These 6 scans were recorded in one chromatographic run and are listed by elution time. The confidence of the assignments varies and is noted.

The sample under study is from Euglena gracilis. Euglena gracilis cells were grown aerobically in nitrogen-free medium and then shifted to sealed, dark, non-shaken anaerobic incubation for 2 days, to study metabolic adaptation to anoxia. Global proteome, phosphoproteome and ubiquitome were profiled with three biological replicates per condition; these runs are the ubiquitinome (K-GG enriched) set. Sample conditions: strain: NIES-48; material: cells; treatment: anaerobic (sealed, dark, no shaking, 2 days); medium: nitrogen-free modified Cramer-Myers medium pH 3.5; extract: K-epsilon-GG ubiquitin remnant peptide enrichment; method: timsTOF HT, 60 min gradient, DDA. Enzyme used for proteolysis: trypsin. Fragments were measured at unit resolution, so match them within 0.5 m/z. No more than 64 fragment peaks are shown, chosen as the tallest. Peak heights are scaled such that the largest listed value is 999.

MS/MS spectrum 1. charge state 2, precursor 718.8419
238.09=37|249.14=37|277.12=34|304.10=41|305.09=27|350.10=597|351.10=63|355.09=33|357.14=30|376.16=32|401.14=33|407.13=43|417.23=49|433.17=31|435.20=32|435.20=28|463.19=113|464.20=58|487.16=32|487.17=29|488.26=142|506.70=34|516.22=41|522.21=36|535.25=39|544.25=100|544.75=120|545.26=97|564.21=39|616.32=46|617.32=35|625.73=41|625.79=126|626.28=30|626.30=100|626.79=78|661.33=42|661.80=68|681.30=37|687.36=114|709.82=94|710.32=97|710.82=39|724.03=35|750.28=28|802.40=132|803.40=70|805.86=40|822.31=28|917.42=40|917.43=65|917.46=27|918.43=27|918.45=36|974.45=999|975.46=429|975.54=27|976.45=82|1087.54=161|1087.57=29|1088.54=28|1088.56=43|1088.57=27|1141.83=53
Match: DAYIGDDAQAK(gg)R
Posterior probability: 99%
Modified residues: a diglycine remnant of ubiquitin on K11
Peaks accounted for: 350.10 b3 | 351.10 b3+i | 417.23 y2 | 435.20 a4 | 463.19 b4 | 488.26 y3 | 544.75 y9(2+) | 616.32 y4 | 625.79 y10(2+) | 661.33 y11(2+) | 687.36 y5 | 709.82 prec-H2O(2+) | 750.28 b7 | 802.40 y6 | 917.43 y7 | 974.45 y8 | 975.46 y8+i | 1087.54 y9

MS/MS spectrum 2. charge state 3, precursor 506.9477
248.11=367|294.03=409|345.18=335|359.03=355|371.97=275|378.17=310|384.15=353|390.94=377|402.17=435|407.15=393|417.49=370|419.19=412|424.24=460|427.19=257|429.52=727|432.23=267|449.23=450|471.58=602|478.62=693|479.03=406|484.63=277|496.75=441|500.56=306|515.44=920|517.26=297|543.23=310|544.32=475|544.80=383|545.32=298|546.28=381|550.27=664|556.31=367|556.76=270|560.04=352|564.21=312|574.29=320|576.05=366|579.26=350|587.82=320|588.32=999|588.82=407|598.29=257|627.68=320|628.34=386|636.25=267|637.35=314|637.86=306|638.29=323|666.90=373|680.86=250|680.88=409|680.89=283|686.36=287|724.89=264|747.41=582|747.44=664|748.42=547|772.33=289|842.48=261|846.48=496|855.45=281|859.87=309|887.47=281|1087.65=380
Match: ASSVSQIVTTLEKR
Posterior probability: 90%
Modified residues: none
Peaks accounted for: 345.18 b4 | 424.24 y7(2+) | 432.23 y3 or b5 | 544.32 y9(2+) or b11(2+) | 545.32 y4 | 588.32 y10(2+) | 637.35 y11(2+) | 680.88 y12(2+) | 724.89 y13(2+) | 747.44 y6 | 772.33 b8 | 846.48 y7 | 855.45 b9-H2O | 1087.65 y9 or b11

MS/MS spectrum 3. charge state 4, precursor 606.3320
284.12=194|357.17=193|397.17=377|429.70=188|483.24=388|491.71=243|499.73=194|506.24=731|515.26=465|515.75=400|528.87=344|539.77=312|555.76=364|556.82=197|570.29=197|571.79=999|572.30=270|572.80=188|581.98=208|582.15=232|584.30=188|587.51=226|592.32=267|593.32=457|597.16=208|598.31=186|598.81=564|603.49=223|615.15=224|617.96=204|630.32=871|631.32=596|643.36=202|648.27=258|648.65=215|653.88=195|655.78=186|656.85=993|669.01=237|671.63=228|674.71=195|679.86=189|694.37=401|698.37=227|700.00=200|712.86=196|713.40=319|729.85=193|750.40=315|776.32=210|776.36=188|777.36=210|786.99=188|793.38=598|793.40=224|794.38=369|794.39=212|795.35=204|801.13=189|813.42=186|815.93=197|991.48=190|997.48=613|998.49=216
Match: ELKNGRLAM(ox)IAVLGFYFQHAK
Posterior probability: 90%
Modified residues: oxidation on M9
Peaks accounted for: 483.24 y4 | 515.26 b9(2+) | 555.76 y9(2+) | 571.79 b10(2+) | 630.32 y5 | 656.85 b12(2+) | 698.37 b6 | 713.40 b13(2+) | 776.32 y6-NH3 | 793.38 y6 | 997.48 y8 | 998.49 y8+i

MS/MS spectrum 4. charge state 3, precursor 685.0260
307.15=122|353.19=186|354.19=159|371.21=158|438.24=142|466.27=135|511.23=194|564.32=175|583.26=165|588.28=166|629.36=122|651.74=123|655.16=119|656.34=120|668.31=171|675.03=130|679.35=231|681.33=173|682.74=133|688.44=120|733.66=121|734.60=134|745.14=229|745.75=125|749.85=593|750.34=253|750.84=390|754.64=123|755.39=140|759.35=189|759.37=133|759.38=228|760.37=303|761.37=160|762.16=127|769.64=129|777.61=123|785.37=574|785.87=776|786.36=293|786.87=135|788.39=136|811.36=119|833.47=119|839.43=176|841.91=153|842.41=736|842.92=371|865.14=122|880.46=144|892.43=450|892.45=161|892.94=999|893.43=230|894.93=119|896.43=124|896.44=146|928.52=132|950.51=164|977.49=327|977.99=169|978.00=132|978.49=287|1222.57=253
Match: no reliable match

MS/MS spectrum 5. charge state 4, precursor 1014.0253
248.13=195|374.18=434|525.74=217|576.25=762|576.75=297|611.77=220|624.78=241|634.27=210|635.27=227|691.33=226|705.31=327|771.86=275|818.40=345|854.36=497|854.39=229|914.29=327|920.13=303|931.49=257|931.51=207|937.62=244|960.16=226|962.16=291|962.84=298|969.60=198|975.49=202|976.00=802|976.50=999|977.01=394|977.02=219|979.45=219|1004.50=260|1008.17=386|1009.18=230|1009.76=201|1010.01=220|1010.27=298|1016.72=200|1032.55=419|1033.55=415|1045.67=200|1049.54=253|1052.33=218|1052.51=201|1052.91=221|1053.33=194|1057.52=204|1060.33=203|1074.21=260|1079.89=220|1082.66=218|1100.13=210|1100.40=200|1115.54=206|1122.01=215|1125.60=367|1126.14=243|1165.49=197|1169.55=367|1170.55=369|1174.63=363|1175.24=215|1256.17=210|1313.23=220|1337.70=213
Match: unassigned

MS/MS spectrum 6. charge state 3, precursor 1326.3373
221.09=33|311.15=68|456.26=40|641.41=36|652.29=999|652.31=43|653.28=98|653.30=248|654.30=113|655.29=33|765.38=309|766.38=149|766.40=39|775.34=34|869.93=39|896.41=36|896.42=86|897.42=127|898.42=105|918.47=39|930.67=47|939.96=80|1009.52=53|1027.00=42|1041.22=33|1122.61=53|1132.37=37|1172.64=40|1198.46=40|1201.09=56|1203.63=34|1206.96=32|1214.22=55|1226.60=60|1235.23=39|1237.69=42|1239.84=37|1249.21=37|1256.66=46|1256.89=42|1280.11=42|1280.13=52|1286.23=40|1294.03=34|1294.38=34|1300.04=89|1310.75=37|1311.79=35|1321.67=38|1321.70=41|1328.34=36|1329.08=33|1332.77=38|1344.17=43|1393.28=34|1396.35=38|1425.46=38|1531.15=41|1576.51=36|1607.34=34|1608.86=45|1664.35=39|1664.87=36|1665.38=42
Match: EMQSEAGAAGALHGALAAGAIATTFTASQGLLLMIPNMYK
Posterior probability: 90%
Modified residues: none
Peaks accounted for: 221.09 y3(2+) | 652.29 y5 | 765.38 y6 | 766.38 y6+i | 896.42 y7 | 1009.52 y8 | 1122.61 y9 | 1226.60 b27-H2O(2+)